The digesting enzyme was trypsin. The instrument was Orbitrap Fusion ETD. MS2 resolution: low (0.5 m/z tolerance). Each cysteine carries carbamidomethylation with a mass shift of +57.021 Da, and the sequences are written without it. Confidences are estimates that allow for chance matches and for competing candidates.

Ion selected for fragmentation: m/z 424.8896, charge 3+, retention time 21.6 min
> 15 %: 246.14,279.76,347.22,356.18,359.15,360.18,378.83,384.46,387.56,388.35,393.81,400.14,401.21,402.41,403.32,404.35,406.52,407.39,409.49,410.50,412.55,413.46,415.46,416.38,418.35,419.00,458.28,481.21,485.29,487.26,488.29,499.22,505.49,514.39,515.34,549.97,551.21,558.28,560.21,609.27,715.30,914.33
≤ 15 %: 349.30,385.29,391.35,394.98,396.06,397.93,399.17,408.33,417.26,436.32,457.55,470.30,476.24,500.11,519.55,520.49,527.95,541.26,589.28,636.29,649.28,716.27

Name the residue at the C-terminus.
Arginine [R].

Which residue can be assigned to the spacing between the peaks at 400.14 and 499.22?
For a gap of 99.08, the match is valine (V), with residue mass 99.07.

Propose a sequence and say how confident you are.
GPSGTVSEAQLAR
P(correct): 99%
Other possibilities: n/a

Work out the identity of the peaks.
246.14 [y2], 279.76 [y5++], 359.15 [y3], 360.18 [y3 iso1], 393.81 [b9++], 400.14 [b5], 481.21 [b6-H2O], 487.26 [y4], 488.29 [y4 iso1], 499.22 [b6], 500.11 [b6 iso1], 514.39 [b11++], 549.97 [b12++], 558.28 [y5], 715.30 [b8], 716.27 [b8 iso1], 914.33 [b10]

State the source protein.
Myoferlin (Myof, Q69ZN7), residues 168 to 180.